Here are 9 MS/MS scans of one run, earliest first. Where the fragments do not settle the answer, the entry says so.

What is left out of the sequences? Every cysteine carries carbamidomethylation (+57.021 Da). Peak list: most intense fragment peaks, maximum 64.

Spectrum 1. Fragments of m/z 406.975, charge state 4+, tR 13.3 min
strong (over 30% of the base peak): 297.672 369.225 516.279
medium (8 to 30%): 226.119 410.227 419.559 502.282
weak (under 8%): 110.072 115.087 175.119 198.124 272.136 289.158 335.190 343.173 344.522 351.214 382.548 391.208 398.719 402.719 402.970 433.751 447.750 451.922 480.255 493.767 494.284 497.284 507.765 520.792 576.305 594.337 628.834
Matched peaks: 175.119 (y(1) +R) | 369.225 (y(3) +PP) | 497.284 (y(4) +Q) | 594.337 (y(5) +P) | 297.672 (y(5)^2+) | 451.922 (y(12)^3+) | 272.136 (b(2) +RD) | 343.173 (b(3) +A) | 391.208 (b(7)^2+) | 447.750 (b(8)^2+ +L) | 516.279 (b(9)^2+ +H) | 344.522 (b(9)^3+) | 628.834 (b(11)^2+ +PQ) | 419.559 (b(11)^3+) | 351.214 (y(3)-H2O) | 480.255 (y(4)-NH3) | 289.158 (y(5)-NH3^2+) | 520.792 (y(9)-NH3^2+) | 507.765 (b(9)-NH3^2+) | 402.719 (prec-NH3^4+) | 198.124 (int PQ-CO) | 226.119 (int PQ) | 110.072 (Imm-H) | 402.970 (prec-NH3^4+ iso1)
Call: RDAPQGRLHPQPPR
How sure: 0.99
PTMs: none
Explained intensity: 84%

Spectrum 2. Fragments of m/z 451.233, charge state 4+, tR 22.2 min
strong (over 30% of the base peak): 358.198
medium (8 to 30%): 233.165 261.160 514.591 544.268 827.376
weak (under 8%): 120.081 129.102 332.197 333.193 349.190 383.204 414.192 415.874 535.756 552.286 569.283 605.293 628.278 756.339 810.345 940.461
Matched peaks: 333.193 (y(2) +WK) | 358.198 (y(5)^2+ +PRE) | 514.591 (y(12)^3+) | 552.286 (y(13)^3+ +I) | 261.160 (b(2) +FI) | 332.197 (b(3) +A) | 544.268 (b(9)^2+) | 129.102 (y(1)-H2O) | 349.190 (y(5)-H2O^2+) | 535.756 (b(9)-NH3^2+) | 233.165 (a(2)) | 383.204 (int PRE) | 569.283 (int PREW) | 120.081 (Imm-F)
Call: FIAQNQNRDPREWK
How sure: 0.90
PTMs: none
Explained intensity: 86%

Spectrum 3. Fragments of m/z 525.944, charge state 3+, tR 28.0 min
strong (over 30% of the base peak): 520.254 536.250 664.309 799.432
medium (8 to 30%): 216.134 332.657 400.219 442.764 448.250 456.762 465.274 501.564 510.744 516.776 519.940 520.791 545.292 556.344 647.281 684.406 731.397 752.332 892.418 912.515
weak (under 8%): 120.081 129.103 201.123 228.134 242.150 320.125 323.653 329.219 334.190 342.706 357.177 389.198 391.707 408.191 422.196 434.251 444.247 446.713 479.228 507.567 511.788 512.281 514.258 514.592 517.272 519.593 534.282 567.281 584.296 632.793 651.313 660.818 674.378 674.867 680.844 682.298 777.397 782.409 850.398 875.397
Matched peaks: 408.191 (y(3) +CTK) | 479.228 (y(4) +A) | 536.250 (y(5) +G) | 664.309 (y(6) +Q) | 332.657 (y(6)^2+) | 777.397 (y(7) +L) | 389.198 (y(7)^2+) | 892.418 (y(8) +D) | 446.713 (y(8)^2+) | 510.744 (y(9)^2+ +Q) | 567.281 (y(10)^2+ +L) | 680.844 (y(12)^2+ +IN) | 216.134 (b(2) +SK) | 329.219 (b(3) +I) | 556.344 (b(5) +NL) | 684.406 (b(6) +Q) | 342.706 (b(6)^2+) | 799.432 (b(7) +D) | 400.219 (b(7)^2+) | 912.515 (b(8) +L) | 456.762 (b(8)^2+) | 520.791 (b(9)^2+ +Q) | 129.103 (y(1)-H2O) | 647.281 (y(6)-NH3) | 323.653 (y(6)-H2O^2+) | 875.397 (y(8)-NH3) | 334.190 (b(6)-NH3^2+) | 782.409 (b(7)-NH3) | 391.707 (b(7)-NH3^2+) | 448.250 (b(8)-NH3^2+) | 511.788 (b(9)-H2O^2+) | 512.281 (b(9)-NH3^2+) | 519.940 (prec-H2O^3+) | 228.134 (int IN) | 242.150 (int LQ) | 357.177 (int LQD)
Call: SKINLQDLQGACTK
How sure: 0.99
PTMs: only the fixed ones
Explained intensity: 69%

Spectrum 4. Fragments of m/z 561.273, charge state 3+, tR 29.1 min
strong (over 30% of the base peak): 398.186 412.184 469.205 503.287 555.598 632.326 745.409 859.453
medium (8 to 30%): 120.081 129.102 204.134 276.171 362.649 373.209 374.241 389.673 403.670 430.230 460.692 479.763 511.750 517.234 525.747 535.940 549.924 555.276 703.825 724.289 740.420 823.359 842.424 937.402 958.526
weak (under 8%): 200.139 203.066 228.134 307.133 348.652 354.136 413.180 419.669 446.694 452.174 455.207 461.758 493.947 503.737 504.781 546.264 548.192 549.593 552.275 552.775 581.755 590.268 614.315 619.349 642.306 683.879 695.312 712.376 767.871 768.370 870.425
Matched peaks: 204.134 (y(2) +GK) | 374.241 (y(4) +GL) | 503.287 (y(5) +E) | 632.326 (y(6) +E) | 745.409 (y(7) +I) | 373.209 (y(7)^2+) | 859.453 (y(8) +N) | 430.230 (y(8)^2+) | 958.526 (y(9) +V) | 479.763 (y(9)^2+) | 703.825 (y(12)^2+ +CCQ) | 767.871 (y(13)^2+ +K) | 276.171 (b(2) +FK) | 724.289 (b(5) +CCQ) | 362.649 (b(5)^2+) | 823.359 (b(6) +V) | 412.184 (b(6)^2+) | 937.402 (b(7) +N) | 469.205 (b(7)^2+) | 525.747 (b(8)^2+ +I) | 590.268 (b(9)^2+ +E) | 129.102 (y(1)-H2O) | 614.315 (y(6)-H2O) | 842.424 (y(8)-NH3) | 695.312 (y(12)-NH3^2+) | 354.136 (b(5)-NH3^2+) | 403.670 (b(6)-NH3^2+) | 460.692 (b(7)-NH3^2+) | 517.234 (b(8)-NH3^2+) | 581.755 (b(9)-NH3^2+) | 555.598 (prec-NH3^3+) | 200.139 (int QV-CO) | 228.134 (int QV) | 120.081 (Imm-F) | 768.370 (y(13)^2+ iso1)
Call: FKCCQVNIEEGLGK
How sure: 0.99
PTMs: only the fixed ones
Explained intensity: 76%

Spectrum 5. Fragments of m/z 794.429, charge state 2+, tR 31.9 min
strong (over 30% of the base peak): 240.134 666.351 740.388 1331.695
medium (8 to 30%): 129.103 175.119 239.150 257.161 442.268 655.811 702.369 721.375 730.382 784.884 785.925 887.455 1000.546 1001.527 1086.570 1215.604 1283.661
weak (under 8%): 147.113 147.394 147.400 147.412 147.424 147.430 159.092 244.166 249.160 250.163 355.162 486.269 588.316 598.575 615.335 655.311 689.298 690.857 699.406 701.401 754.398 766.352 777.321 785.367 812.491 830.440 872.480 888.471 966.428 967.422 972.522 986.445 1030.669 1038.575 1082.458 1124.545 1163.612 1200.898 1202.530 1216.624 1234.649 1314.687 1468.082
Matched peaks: 175.119 (y(1) +R) | 830.440 (y(7)) | 887.455 (y(8) +G) | 1000.546 (y(9) +L) | 1163.612 (y(10) +Y) | 1234.649 (y(11) +A) | 1331.695 (y(12) +P) | 666.351 (y(12)^2+) | 730.382 (y(13)^2+ +Q) | 257.161 (b(2) +KQ) | 588.316 (b(5) +PAY) | 701.401 (b(6) +L) | 1216.624 (y(11)-H2O) | 1314.687 (y(12)-NH3) | 721.375 (y(13)-H2O^2+) | 239.150 (b(2)-H2O) | 240.134 (b(2)-NH3) | 785.925 (prec-NH3^2+)
Call: KQPAYLGGENLELR
How sure: 0.99
PTMs: none
Explained intensity: 47%

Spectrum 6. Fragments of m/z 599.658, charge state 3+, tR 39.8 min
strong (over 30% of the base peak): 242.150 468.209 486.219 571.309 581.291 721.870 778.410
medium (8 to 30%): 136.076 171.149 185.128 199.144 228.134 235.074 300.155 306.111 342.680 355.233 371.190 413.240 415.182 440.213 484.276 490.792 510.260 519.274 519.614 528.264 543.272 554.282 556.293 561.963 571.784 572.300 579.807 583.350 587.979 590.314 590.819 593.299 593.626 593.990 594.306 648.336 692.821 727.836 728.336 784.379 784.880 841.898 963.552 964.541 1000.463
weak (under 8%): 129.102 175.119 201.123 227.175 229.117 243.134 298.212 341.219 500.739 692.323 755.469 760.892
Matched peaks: 175.119 (y(1) +R) | 342.680 (y(5)^2+) | 579.807 (y(9)^2+) | 648.336 (y(10)^2+ +H) | 721.870 (y(11)^2+ +F) | 778.410 (y(12)^2+ +L) | 519.274 (y(12)^3+) | 561.963 (y(13)^3+ +Q) | 242.150 (b(2) +LQ) | 355.233 (b(3) +L) | 490.792 (b(8)-H2O^2+) | 593.990 (prec-NH3^3+)
Call: LQLFHLFVDSEHRR
How sure: 0.90
PTMs: none
Explained intensity: 26%

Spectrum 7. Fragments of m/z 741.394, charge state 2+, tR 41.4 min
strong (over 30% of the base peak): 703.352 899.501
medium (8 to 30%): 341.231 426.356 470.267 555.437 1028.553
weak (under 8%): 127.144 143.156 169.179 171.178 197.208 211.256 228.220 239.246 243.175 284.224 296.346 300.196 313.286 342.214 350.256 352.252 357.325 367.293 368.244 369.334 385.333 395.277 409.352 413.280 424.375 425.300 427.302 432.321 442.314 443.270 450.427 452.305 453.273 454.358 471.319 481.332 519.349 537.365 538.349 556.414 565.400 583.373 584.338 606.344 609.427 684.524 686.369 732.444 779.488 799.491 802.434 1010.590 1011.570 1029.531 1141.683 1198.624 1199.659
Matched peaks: -
Call: GLLGLEPVPSSPCR
How sure: 0.60

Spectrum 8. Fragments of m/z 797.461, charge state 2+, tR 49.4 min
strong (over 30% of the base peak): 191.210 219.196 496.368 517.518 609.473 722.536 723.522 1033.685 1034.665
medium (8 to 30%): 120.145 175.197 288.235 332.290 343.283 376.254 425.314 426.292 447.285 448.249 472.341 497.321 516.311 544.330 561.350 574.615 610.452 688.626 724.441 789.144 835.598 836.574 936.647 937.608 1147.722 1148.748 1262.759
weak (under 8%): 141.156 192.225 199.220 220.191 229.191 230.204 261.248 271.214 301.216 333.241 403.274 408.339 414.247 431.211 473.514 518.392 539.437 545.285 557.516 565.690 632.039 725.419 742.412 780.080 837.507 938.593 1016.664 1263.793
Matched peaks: -
Call: AFLDNPTIILAHIR
How sure: 0.60

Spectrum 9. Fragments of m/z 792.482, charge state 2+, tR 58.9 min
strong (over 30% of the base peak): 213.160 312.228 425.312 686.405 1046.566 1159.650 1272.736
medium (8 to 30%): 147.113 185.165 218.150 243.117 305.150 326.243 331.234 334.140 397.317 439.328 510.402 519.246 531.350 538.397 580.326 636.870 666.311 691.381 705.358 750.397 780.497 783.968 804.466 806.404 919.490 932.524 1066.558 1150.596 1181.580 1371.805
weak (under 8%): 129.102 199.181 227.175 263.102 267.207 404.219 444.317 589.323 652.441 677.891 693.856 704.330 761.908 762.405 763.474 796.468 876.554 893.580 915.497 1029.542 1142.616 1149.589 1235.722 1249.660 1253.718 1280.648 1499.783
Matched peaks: 147.113 (y(1) +K) | 218.150 (y(2) +A) | 331.234 (y(3) +L) | 444.317 (y(4) +I) | 531.350 (y(5) +S) | 691.381 (y(6) +C) | 804.466 (y(7) +L) | 932.524 (y(8) +Q) | 1046.566 (y(9) +N) | 1159.650 (y(10) +L) | 580.326 (y(10)^2+) | 1272.736 (y(11) +L) | 636.870 (y(11)^2+) | 1371.805 (y(12) +V) | 686.405 (y(12)^2+) | 213.160 (b(2) +LV) | 312.228 (b(3) +V) | 425.312 (b(4) +L) | 538.397 (b(5) +L) | 652.441 (b(6) +N) | 780.497 (b(7) +Q) | 893.580 (b(8) +L) | 1253.718 (b(11) +CSI) | 129.102 (y(1)-H2O) | 915.497 (y(8)-NH3) | 1029.542 (y(9)-NH3) | 1142.616 (y(10)-NH3) | 677.891 (y(12)-NH3^2+) | 763.474 (b(7)-NH3) | 876.554 (b(8)-NH3) | 1235.722 (b(11)-H2O) | 185.165 (a(2)) | 397.317 (a(4)) | 510.402 (a(5)) | 783.968 (prec-NH3^2+) | 199.181 (int LL-CO) | 227.175 (int LL) | 326.243 (int VLL)
Call: LVVLLNQLCSILAK
How sure: 0.99
PTMs: only the fixed ones
Explained intensity: 75%

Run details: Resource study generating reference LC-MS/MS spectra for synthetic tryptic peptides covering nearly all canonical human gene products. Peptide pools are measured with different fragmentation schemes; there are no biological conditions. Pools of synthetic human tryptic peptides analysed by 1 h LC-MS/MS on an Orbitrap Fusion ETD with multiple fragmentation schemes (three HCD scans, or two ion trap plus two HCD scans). Fragmentation technique: HCD. These are synthetic peptides, not a digest.